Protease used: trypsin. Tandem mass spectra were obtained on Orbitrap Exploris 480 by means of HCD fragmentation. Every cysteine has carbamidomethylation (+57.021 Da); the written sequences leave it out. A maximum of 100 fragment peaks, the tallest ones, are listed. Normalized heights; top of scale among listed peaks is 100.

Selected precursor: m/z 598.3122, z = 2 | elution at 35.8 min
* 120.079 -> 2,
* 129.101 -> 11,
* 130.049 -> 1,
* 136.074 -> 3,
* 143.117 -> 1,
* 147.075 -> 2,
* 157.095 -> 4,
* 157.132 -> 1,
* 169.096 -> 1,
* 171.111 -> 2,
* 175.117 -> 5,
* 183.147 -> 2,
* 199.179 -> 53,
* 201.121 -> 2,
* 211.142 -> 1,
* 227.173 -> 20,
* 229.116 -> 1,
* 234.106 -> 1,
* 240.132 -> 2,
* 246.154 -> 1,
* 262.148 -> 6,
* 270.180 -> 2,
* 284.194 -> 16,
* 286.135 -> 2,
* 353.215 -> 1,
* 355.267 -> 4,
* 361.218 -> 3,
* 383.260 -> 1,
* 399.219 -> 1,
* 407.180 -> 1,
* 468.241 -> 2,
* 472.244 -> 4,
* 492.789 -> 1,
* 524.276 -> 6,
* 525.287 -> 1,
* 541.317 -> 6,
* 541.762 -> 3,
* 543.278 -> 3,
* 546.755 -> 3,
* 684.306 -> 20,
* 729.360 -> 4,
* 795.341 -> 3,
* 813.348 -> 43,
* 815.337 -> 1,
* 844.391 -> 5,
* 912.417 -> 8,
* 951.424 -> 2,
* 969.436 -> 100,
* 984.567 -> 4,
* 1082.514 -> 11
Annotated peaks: nothing assigned
Peptide matches: no confident match
Neutral mass: 1194.610 Da